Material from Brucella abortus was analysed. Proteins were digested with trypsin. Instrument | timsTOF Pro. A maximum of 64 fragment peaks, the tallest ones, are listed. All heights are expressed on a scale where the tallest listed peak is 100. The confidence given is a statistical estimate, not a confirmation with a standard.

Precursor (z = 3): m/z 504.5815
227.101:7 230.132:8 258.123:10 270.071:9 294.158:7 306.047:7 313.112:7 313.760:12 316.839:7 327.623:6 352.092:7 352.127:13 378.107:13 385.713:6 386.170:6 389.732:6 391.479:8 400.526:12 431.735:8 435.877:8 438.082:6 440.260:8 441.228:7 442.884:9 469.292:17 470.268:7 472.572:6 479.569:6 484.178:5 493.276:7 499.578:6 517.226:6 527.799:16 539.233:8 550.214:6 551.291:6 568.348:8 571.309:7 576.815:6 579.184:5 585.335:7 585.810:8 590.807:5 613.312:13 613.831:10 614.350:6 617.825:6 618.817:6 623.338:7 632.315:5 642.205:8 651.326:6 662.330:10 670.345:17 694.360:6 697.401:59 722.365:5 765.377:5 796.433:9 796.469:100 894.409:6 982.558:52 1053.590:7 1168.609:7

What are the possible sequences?
GDNGDAWVEVHGKK
Confidence in the match: confident

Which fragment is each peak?
258.123 internal AW
270.071 b3-NH3
294.158 internal VHG
389.732 y7-H2O++
469.292 y4
568.348 y5
613.312 y11++
670.345 y12++
697.401 y6
796.469 y7
982.558 y8
1053.590 y9
1168.609 y10

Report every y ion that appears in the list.
y4, y5, y6, y7, y8, y9, y10, y11 and y12.

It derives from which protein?
Chaperone protein DnaK (dnaK, Q57AD7), residues 96 to 109.